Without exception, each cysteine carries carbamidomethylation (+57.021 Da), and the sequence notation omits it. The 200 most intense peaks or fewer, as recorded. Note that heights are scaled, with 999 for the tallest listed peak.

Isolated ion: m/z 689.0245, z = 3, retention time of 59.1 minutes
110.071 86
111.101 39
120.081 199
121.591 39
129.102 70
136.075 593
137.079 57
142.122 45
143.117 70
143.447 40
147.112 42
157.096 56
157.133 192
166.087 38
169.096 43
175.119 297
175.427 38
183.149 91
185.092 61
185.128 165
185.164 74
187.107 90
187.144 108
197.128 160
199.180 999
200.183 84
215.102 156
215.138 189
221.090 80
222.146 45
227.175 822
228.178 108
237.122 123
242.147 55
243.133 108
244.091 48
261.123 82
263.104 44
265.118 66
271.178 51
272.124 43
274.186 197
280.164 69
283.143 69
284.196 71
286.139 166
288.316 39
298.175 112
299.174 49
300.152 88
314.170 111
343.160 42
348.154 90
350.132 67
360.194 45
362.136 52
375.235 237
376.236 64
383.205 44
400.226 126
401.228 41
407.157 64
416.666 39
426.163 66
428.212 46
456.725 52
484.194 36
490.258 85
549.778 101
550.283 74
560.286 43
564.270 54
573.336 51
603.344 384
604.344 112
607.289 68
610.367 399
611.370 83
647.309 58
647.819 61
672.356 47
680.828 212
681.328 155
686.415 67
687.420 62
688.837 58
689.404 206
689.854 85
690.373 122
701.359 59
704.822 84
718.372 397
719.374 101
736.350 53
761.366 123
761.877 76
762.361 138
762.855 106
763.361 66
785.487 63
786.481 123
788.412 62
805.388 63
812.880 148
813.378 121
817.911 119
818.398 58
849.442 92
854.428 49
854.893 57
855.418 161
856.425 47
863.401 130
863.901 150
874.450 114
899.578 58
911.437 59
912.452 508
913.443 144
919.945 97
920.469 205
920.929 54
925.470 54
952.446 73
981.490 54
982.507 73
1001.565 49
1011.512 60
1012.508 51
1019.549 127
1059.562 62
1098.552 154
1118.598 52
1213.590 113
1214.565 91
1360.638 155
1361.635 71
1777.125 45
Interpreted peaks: y1 175.119 | y2 274.186 | y3 375.235 | y4 490.258 | y5 603.344 | y6 718.372 | y7 855.418 | y7(2+) 428.212 | y8 912.452 | y8(2+) 456.725 | y9 1011.512 | y10 1098.552 | y10(2+) 549.778 | y11 1213.590 | y11(2+) 607.289 | y12 1360.638 | y12(2+) 680.828 | y13(2+) 762.361 | y14(2+) 812.880 | y15(2+) 863.401 | y16(2+) 919.945 | b2 227.175 | b14(2+) 788.412 | y4-NH3(2+) 237.122 | y6-NH3 701.359 | y15-NH3(2+) 854.893 | y16-NH3(2+) 911.437 | a2 199.180 | internal VG-CO 129.102 | internal VG 157.096 | internal SV-H2O 169.096 | internal SV 187.107 | internal LT-CO 187.144 | internal LT-H2O 197.128 | internal LT 215.138 | internal FD 263.104 | internal TY 265.118 | internal FDS 350.132 | internal YFD 426.163 | H immonium 110.071 | F immonium 120.081 | Y immonium 136.075 | Y immonium iso1 137.079 | a2 iso1 200.183 | b2 iso1 228.178 | y3 iso1 376.236 | y10(2+) iso1 550.283 | y5 iso1 604.344 | y12(2+) iso1 681.328 | y6 iso1 719.374 | y14(2+) iso1 813.378 | y7 iso1 856.425 | y15(2+) iso1 863.901 | y9 iso1 1012.508 | y12 iso1 1361.635
Top candidate: LLLTTYFDSVGHN[Deamidated]LDTVR
Assignment confidence: confident
Mods: deamidation on N13; Theoretical neutral mass: 2064.0528 Da; Neutral mass: 2064.052 Da; Stretches of unproven order: none

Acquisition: The proteins underwent trypsin digestion. Mass spectrometer Q Exactive, fragmentation HCD.